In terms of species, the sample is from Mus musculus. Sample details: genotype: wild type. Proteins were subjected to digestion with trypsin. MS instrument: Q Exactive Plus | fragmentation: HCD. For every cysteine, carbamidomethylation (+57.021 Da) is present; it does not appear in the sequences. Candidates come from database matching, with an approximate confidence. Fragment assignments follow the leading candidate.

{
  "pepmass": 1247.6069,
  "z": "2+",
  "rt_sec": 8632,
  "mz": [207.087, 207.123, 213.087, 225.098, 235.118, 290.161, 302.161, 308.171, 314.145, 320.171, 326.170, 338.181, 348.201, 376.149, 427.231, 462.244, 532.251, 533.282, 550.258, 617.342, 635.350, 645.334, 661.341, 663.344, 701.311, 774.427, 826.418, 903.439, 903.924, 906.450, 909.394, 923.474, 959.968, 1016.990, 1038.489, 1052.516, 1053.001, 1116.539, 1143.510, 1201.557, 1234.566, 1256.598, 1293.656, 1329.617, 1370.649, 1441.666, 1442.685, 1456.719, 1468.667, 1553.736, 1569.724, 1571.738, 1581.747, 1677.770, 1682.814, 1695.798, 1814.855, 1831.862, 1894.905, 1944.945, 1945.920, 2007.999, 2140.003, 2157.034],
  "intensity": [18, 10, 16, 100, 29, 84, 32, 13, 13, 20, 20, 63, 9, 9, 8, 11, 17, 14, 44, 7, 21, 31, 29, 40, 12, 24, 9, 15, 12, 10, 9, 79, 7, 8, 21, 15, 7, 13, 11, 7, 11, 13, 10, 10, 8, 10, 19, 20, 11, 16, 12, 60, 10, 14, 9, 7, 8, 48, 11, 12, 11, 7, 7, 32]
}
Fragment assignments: y4 (462.244) | y7 +HIN (826.418) | y9 +EP (1052.516) | y12 +GAL (1293.656) | y13 +Y (1456.719) | y16 +PYD (1831.862) | y17 +L (1944.945) | y19 +PD (2157.034) | b2 +HS (225.098) | b3 +L (338.181) | b5 +PD (550.258) | b6 +L (663.344) | b8 +PY (923.474) | b9 +D (1038.489) | b10 +Y (1201.557) | b12 +GA (1329.617) | b13 +L (1442.685) | b14 +E (1571.738) | b16²⁺ +PH (903.439) | b17²⁺ +I (959.968) | b18²⁺ +N (1016.990) | b20²⁺ +AQ (1116.539) | y8-NH3 (906.450) | y16-NH3 (1814.855) | y19-NH3 (2140.003) | b2-H2O (207.087) | b3-H2O (320.171) | b5-H2O (532.251) | b6-H2O (645.334) | b14-H2O (1553.736) | a6 (635.350) | internal PH-CO (207.123) | internal PD (213.087) | internal PH (235.118) | internal NAQ (314.145) | internal LPD (326.170) | internal PHI (348.201) | internal PYD (376.149) | internal INAQ (427.231) | internal PHINA (533.282) | internal PHINAQ (661.341) | internal PDLPYD (701.311)
Rank 1: HSLPDLPYDYGALEPHINAQIM
Posterior probability: 0.99
Theoretical neutral mass: 2493.1998 Da; Explained intensity: 74%; Backbone bonds with an ion: 15 of 21; Protein's organism: Mus musculus; Observed mass: 2493.199 Da